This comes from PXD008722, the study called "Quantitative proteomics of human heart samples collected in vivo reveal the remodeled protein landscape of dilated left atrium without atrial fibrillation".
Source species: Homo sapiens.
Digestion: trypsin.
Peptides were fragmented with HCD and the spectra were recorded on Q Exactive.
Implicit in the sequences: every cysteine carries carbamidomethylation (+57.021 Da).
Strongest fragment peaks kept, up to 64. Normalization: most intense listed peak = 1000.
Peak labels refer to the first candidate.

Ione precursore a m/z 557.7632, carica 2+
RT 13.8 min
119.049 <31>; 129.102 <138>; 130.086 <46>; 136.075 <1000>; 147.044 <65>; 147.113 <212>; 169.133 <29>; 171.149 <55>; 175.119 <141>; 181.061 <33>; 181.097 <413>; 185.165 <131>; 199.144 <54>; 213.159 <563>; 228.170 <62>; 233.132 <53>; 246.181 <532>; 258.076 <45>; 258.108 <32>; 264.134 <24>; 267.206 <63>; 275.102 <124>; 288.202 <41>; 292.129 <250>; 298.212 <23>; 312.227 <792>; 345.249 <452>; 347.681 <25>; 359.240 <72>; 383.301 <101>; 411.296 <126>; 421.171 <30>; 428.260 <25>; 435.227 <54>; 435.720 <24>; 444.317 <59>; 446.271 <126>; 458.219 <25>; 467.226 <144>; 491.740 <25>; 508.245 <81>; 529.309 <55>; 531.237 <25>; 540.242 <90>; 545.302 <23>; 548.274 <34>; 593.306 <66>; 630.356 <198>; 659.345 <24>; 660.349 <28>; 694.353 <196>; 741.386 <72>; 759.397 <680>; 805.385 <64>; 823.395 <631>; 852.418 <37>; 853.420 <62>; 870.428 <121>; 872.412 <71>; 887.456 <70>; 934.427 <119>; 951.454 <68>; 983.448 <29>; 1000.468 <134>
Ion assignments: y1 +R = 175.119, y2 +I = 288.202, y3 +A = 359.240, y4 +S = 446.271, y5 +M(+15.99) = 593.306, y6 +T = 694.353, y6^2 = 347.681, y7 +E = 823.395, y8 +Q = 951.454, b2 +YQ = 292.129, b3 +E = 421.171, y4-18 = 428.260, y5-64 = 529.309, y6-64 = 630.356, y7-64 = 759.397, y7-18 = 805.385, y8-64 = 887.456, y8-17 = 934.427, y8-18^2 = 467.226, b2-17 = 275.102, a2 = 264.134, imm Y = 136.075
Putative peptide: YQETM(+15.99)SAIR - high, 99%
Mods: oxidation on M5
Chemical formula: C46H75N13O17S
Precursor mass error: -0.5 ppm
Explained intensity: 45%
Bond coverage: 8 of 8
Source protein: Dystrophin (DMD, P11532)
Location: 944-952
Organism: Homo sapiens
Measured neutral mass: 1113.512 Da